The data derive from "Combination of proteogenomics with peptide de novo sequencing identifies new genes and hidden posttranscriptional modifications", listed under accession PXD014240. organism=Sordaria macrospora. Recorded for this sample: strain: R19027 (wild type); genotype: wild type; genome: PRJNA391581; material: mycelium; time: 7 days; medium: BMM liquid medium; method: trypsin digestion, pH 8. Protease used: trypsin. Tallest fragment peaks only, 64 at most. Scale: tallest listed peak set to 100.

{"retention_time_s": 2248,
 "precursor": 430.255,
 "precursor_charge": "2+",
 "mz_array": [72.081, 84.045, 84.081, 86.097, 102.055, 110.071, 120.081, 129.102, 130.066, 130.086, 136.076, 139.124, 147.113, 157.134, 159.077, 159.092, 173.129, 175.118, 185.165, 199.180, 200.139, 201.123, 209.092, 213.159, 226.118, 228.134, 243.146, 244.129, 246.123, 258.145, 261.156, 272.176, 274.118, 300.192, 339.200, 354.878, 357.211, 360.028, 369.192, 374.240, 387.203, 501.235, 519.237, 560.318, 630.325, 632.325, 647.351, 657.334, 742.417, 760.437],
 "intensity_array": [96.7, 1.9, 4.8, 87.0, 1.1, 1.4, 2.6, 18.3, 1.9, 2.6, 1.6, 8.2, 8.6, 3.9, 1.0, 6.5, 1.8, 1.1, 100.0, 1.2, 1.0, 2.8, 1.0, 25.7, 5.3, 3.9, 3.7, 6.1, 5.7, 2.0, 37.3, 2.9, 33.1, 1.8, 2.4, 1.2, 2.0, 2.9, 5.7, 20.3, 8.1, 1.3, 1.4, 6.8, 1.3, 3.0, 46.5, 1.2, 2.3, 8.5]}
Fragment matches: 147.11 = y1, 261.16 = y2, 374.24 = y3, 560.32 = y4, 647.35 = y5, 760.44 = y6, 213.16 = b2, 300.19 = b3, 129.10 = y1-H2O, 130.09 = y1-NH3, 243.15 = y2-H2O, 244.13 = y2-NH3, 357.21 = y3-NH3, 630.33 = y5-NH3, 185.17 = a2, 173.13 = int. LS-CO, 200.14 = int. IN-CO, 201.12 = int. LS, 228.13 = int. IN, 246.12 = int. SW-CO, 274.12 = int. SW, 369.19 = int. LSW-H2O, 387.20 = int. LSW, 72.08 = V immonium, 84.08 = K-NH3 immonium, 86.10 = L/I immonium, 159.09 = W immonium
Proposed peptides:
1. VLSWINK, 0.99
Monoisotopic mass: 858.4963 Da
Cleavages seen: 6 of 6
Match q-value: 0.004
Order not fixed by the main ion series: none